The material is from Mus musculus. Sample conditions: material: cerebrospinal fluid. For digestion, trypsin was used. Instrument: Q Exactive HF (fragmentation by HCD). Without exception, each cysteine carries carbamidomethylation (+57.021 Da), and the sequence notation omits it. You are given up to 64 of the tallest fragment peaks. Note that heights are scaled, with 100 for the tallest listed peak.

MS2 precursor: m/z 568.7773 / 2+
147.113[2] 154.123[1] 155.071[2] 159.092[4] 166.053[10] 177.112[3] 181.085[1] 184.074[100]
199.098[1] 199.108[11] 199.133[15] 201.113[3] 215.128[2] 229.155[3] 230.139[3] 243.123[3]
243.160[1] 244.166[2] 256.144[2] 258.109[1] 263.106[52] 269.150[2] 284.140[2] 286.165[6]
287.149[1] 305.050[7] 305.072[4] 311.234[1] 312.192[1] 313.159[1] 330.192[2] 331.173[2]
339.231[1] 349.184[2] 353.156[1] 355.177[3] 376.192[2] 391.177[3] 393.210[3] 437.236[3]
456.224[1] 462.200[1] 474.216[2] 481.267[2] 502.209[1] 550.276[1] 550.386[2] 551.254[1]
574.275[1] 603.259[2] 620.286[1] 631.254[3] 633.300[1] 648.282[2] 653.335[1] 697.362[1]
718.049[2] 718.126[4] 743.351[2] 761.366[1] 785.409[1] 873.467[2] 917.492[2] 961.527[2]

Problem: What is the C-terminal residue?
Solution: Methionine (M).

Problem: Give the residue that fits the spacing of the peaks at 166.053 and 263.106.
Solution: The gap comes to 97.053. The residue that fits is proline (P), residue mass 97.053.

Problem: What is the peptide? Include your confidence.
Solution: QEFGWIIPM[+15.9949]
Match confidence: very high, 98%

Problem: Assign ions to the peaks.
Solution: Imm-W (159.092); y1 (166.053); y2-CH4SO (199.108); b2 (258.109); y2 (263.106); y3-CH4SO (312.192); y3 (376.192); int FGW (391.177); b4 (462.200); a5 (620.286); b5-NH3 (631.254); b5 (648.282); b6-H2O (743.351); b6 (761.366)

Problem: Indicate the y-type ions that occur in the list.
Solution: y1, y2 and y3.

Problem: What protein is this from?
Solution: Carboxylesterase 1C (Ces1c, P23953), residues 341 to 349.